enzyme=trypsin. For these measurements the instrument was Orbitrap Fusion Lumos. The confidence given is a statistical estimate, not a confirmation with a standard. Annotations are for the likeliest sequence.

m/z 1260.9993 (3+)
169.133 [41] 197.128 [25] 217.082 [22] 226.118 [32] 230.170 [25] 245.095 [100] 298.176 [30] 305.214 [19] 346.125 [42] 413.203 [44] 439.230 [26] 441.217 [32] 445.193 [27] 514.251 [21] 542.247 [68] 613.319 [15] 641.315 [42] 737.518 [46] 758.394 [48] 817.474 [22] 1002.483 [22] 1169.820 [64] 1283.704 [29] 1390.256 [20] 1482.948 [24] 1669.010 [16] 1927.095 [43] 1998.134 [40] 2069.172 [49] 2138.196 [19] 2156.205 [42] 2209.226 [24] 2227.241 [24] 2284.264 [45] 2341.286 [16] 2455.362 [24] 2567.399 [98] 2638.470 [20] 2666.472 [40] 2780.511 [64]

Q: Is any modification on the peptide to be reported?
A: Yes: a TMTpro tag on the N-terminus, a TMTpro tag on K1, a TMTpro tag on K2 and oxidation on M21.

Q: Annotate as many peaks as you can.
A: y7 at 758.394, y9 +PM(+15.99) at 1002.483, b1 +(+304.21)-K(+304.21) at 737.518, b2 +K(+304.21) at 1169.820, b5 +PSE at 1482.948, b7 +GE at 1669.010, b9 +EE at 1927.095, b10 +A at 1998.134, b11 +A at 2069.172, b12 +S at 2156.205, b13 +A at 2227.241, b14 +G at 2284.264, b15 +G at 2341.286, b17++ +PQ at 1283.704, b19++ +VN at 1390.256, b12-H2O at 2138.196, b13-H2O at 2209.226, internal-PVT at 298.176, internal-TDE at 346.125, internal-PVTD at 413.203, internal-PQVN at 439.230, internal-PM(+15.99)PV at 441.217, internal-VTDE at 445.193, internal-PVTDE at 542.247, internal-PVTDEV at 641.315, cleaved tag at 305.214

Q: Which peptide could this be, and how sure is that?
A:
- (+304.21)-K(+304.21)K(+304.21)PSEGEEEAASAGGPQVNPM(+15.99)PVTDEVV [near certain]

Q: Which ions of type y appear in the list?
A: y7 and y9.

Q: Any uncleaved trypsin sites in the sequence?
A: 1 skipped, after K1.

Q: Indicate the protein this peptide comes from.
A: Cytochrome b-245 light chain (Cyba, Q61462), residues 165 to 192.

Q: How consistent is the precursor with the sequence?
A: The calculated m/z equals 1260.9976; accordingly, the error equals +1.4 ppm.